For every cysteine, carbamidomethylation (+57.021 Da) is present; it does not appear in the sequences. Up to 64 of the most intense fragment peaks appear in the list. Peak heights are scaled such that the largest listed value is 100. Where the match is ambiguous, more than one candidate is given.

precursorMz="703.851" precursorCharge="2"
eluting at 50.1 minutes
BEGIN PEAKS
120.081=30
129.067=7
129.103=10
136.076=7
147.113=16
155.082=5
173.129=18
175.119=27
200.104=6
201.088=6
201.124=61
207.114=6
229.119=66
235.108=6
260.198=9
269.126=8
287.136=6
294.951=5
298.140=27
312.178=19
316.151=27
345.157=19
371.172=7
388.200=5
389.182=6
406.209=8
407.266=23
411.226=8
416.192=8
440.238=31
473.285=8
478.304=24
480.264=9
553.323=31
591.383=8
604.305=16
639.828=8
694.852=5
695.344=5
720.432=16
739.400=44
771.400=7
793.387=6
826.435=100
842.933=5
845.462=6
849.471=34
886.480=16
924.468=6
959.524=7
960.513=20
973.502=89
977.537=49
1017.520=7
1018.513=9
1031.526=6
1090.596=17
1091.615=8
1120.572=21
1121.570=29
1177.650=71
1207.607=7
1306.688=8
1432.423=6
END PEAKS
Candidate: AGASFFSWIQHR (confidence 0.99)
Theoretical neutral mass: 1405.6891 Da
Share of listed intensity explained: 42%
Neutral mass: 1405.687 Da
Residues whose order the peaks leave open: A1-G2
Labelled peaks: immonium F (120.081), b2 (129.067), y1 (175.119), b3 (200.104), b4-18 (269.126), b4 (287.136), y2 (312.178), b5-18 (416.192), y3 (440.238), y4 (553.323), y9^2 (604.305), y10^2 (639.828), precursor-18^2 (694.852), precursor-17^2 (695.344), y5 (739.400), y6 (826.435), y7 (973.502), y8 (1120.572), y8+i (1121.570), y9 (1207.607)

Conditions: Biological source: Homo sapiens. enzyme=trypsin. Spectra were acquired by HCD fragmentation.